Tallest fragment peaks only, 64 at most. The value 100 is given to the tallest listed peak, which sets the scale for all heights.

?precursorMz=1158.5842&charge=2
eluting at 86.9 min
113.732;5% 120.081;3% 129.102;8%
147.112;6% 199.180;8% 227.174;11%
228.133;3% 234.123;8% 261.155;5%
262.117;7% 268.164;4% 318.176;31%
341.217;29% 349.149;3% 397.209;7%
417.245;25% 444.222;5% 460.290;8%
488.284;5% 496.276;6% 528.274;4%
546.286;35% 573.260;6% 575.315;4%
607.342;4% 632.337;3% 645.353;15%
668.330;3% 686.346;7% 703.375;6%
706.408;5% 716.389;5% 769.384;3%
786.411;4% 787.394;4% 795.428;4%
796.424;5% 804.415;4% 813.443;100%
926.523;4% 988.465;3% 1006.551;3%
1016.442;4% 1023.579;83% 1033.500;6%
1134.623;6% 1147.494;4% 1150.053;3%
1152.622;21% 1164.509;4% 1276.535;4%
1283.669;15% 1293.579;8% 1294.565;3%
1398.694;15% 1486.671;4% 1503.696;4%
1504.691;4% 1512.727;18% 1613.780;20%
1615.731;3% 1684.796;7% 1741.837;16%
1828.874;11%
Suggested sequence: LLNFSGATNDMEPLPAVEVGNK
ID confidence: 0.99
Chemical formula: C101H162N26O34S
Calculated mass: 2315.1467 Da
Intensity explained: 94%
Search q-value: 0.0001
Source protein: Uncharacterized protein (AXG93_2265s1120, A0A176WDM4)
Position in protein: 474-495
Protein's organism: Marchantia polymorpha
Observed mass: 2315.154 Da
Order not shown by the fragments: none
Assigned peaks:
113.732;5%(unassigned) 120.081;3%(F immonium) 129.102;8%(y_1-H2O)
147.112;6%(y_1) 199.180;8%(a_2) 227.174;11%(b_2)
228.133;3%(int LN) 234.123;8%(int NF-CO) 261.155;5%(y_2)
262.117;7%(int NF) 268.164;4%(int PAV) 318.176;31%(y_3)
341.217;29%(b_3) 349.149;3%(int NFS) 397.209;7%(int PAVE)
417.245;25%(y_4) 444.222;5%(unassigned) 460.290;8%(a_4)
488.284;5%(b_4) 496.276;6%(int PAVEV) 528.274;4%(y_5-H2O)
546.286;35%(y_5) 573.260;6%(unassigned) 575.315;4%(b_5)
607.342;4%(int PLPAVE) 632.337;3%(b_6) 645.353;15%(y_6)
668.330;3%(unassigned) 686.346;7%(b_7-NH3) 703.375;6%(b_7)
706.408;5%(unassigned) 716.389;5%(y_7) 769.384;3%(unassigned)
786.411;4%(b_8-H2O) 787.394;4%(b_8-NH3) 795.428;4%(y_8-H2O)
796.424;5%(y_8-NH3) 804.415;4%(b_8) 813.443;100%(y_8)
926.523;4%(y_9) 988.465;3%(y_19++) 1006.551;3%(y_10-NH3)
1016.442;4%(unassigned) 1023.579;83%(y_10) 1033.500;6%(b_10)
1134.623;6%(y_11-H2O) 1147.494;4%(b_11-NH3) 1150.053;3%(prec-NH3++)
1152.622;21%(y_11) 1164.509;4%(unassigned) 1276.535;4%(b_12-NH3)
1283.669;15%(y_12) 1293.579;8%(b_12) 1294.565;3%(unassigned)
1398.694;15%(y_13) 1486.671;4%(b_14-NH3) 1503.696;4%(b_14)
1504.691;4%(b_14 M+1) 1512.727;18%(y_14) 1613.780;20%(y_15)
1615.731;3%(unassigned) 1684.796;7%(y_16) 1741.837;16%(y_17)
1828.874;11%(y_18)

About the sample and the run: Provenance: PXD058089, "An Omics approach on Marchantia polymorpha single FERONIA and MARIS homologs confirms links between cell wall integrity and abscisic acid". The sample was taken from Marchantia polymorpha. The digest was prepared with trypsin. Run on Q Exactive Plus, fragmented with HCD.